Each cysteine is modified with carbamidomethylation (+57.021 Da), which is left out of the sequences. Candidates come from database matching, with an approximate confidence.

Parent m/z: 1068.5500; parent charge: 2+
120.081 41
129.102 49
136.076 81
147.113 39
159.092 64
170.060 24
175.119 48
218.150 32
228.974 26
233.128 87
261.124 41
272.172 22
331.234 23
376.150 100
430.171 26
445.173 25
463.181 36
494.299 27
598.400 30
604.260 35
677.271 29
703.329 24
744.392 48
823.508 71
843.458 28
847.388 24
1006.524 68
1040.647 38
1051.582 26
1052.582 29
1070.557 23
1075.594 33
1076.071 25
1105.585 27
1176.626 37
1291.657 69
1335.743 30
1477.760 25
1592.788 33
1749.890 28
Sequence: LGIPYDSVDAVYVSYYLAK [0.99]
Modifications: none
Chemical formula: C102H150N20O30
Theoretical neutral mass: 2135.0827 Da
Bonds covered: 12 of 18
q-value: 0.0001
Peak labels:
mz,ion
376.15,int(PYD)
136.08,imm. Y
1291.66,y11+
1006.52,y8+
129.10,y1-H2O+
744.39,y6+
147.11,y1+
1176.63,y10+
463.18,int(PYDS)
1592.79,y14+
218.15,y2+
843.46,y7+
1105.59,y9+
494.30,y4+
1477.76,y13+
331.23,y3+

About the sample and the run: Digestion enzyme: trypsin. The spectra come from Orbitrap Exploris 480, and fragmentation was by HCD.